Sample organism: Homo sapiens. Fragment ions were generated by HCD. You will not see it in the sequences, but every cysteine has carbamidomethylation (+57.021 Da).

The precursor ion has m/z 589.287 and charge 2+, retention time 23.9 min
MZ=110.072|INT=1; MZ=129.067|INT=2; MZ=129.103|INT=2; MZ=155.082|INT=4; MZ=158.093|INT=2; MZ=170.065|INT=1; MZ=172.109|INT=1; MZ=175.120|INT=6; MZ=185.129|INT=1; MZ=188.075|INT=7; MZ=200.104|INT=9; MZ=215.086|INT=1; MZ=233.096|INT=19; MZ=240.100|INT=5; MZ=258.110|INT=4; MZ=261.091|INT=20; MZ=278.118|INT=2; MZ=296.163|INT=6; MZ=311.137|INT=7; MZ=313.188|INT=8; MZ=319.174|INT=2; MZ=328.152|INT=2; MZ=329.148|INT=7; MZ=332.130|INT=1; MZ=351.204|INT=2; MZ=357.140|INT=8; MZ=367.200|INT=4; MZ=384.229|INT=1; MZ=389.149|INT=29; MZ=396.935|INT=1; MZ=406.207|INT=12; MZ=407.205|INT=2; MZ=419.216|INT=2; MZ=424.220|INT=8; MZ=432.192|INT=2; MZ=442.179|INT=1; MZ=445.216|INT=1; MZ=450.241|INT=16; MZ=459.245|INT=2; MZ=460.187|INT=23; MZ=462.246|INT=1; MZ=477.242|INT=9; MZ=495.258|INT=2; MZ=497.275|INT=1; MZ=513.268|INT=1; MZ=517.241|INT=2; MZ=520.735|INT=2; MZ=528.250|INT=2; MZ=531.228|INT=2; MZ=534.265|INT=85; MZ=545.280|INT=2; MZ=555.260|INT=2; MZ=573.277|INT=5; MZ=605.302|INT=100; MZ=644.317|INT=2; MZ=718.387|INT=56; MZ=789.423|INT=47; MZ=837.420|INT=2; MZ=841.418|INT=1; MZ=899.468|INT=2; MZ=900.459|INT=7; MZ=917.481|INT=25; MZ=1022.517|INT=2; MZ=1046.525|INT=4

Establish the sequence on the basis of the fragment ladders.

With a charge of 2+, the precursor at m/z 589.287 amounts to 1176.559 Da as a neutral molecule.

y fragments, read from the C-terminus, starting with one water and one proton (19.018):
y1 175.120: +156.102 = R
y3 319.174: +144.054 = a mass that would fit G + S
y4 406.207: +87.033 = S
y5 477.242: +71.035 = A
y6 534.265: +57.023 = G
y7 605.302: +71.037 = A
y8 718.387: +113.085 = L/I
y9 789.423: +71.036 = A
y10 917.481: +128.058 = Q
y11 1046.525: +129.044 = E
Delta (MH+ - last y): 131.04 = M

b ions, from the N-terminus, starting at a proton (1.007):
b2 261.091: +260.084 = a mass that would fit E + M
b3 389.149: +128.058 = Q
b4 460.187: +71.038 = A
b5 573.277: +113.090 = L/I
b6 644.317: +71.040 = A

Putting the steps together: MEQALAGAS[gap 144.054]R. This is not a full sequence. Read L as L or I.

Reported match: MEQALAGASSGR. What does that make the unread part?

144.054 Da is SG, whose residues add up to 144.053.
Calculated mass 1176.556 Da; observed 1176.559 Da.

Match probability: 99%
Identified fragments: 129.067 internal-AG; 158.093 y1-17; 172.109 internal-QA-28; 175.120 y1; 185.129 internal-AL; 200.104 internal-QA; 233.096 a2; 240.100 internal-EQ-18; 258.110 internal-EQ; 261.091 b2; 311.137 internal-EQA-18; 313.188 internal-QAL; 319.174 y3; 329.148 internal-EQA; 389.149 b3; 406.207 y4; 432.192 a4; 442.179 b4-18; 450.241 y10-18(2+); 459.245 y10(2+); 460.187 b4; 477.242 y5; 517.241 y6-17; 534.265 y6; 545.280 a5; 555.260 b5-18; 573.277 b5; 605.302 y7; 644.317 b6; 718.387 y8; 789.423 y9; 899.468 y10-18; 900.459 y10-17; 917.481 y10; 1046.525 y11